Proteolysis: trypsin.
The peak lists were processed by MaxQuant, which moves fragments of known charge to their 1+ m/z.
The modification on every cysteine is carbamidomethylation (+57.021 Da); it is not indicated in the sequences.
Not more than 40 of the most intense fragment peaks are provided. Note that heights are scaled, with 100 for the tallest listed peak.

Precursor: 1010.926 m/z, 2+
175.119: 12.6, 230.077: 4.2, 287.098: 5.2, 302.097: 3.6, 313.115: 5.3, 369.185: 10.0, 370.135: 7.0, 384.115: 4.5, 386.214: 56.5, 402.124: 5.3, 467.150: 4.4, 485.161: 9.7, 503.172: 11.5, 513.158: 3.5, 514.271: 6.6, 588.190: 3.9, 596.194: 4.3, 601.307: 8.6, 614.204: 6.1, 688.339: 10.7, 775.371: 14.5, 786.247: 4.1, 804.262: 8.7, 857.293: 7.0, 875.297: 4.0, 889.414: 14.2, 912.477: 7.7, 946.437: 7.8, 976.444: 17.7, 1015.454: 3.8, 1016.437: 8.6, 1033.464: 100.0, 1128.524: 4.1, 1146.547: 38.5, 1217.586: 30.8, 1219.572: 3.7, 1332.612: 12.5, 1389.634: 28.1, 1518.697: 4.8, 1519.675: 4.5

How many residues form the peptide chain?
21 residues in total.

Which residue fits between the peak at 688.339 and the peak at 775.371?
For a gap of 87.032, the match is serine (S), with residue mass 87.032.

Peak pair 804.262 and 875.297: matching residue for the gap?
Delta = 71.035; match: alanine (A) (residue mass 71.037).

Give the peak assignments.
y1 +R (175.119); y3 +PN (386.214); y4 +Q (514.271); y5 +S (601.307); y6 +S (688.339); y7 +S (775.371); y8 +N (889.414); y9 +S (976.444); y10 +G (1033.464); y11 +L (1146.547); y12 +A (1217.586); y13 +D (1332.612); y14 +G (1389.634); b6 (503.172); b9 +EGD (804.262); b10 +A (875.297); y3-NH3 (369.185); y10-H2O (1015.454); y10-NH3 (1016.437); b4-H2O (313.115); b5-H2O (370.135); b6-H2O (485.161); b7-H2O (614.204); b9-H2O (786.247); b10-H2O (857.293); int. N[+0.9840]GG (230.077); int. N[+0.9840]GGG (287.098); int. GDE (302.097)

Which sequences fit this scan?
TN[+0.9840]GGGDEGDALGSNSSSQPNR, fairly confident, 95%

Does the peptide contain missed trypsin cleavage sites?
None were missed.

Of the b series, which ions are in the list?
b6, b9 and b10.

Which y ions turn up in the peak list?
y1, y3, y4, y5, y6, y7, y8, y9, y10, y11, y12, y13 and y14.